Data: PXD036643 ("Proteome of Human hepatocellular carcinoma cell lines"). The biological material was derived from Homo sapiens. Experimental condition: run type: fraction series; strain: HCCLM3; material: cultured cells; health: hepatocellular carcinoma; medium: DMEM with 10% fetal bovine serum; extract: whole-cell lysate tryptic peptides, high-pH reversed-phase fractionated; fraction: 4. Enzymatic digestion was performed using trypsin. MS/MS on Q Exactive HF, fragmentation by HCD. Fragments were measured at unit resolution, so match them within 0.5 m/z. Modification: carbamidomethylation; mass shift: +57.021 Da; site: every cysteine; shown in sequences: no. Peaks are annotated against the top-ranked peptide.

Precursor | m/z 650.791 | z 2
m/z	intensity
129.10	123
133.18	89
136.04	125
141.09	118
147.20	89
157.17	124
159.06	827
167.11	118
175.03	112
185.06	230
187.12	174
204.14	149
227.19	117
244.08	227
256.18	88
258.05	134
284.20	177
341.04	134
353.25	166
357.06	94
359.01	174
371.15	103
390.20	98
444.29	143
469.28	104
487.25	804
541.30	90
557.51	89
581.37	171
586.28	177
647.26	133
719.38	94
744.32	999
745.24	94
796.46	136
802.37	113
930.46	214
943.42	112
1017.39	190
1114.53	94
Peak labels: 744.32 = y6, 487.25 = y4, 930.46 = y7, 1017.39 = y8, 284.20 = b3, 187.12 = b2 or y2-NH3, 353.25 = b4-H2O, 204.14 = y2, 647.26 = y5, 129.10 = y1-H2O, 469.28 = y4-H2O, 371.15 = b4, 390.20 = y3, 1114.53 = y9, 745.24 = y6 isotope, 147.20 = y1, 256.18 = a3
Top candidate: GEPSWPCPWGK 99%
Modifications: only the fixed ones; Elemental formula: C60H81N15O16S; Share of listed intensity explained: 50%; Backbone bonds with an ion: 9 of 10; Observed mass: 1299.567 Da; Specificity: one end was not made by the enzyme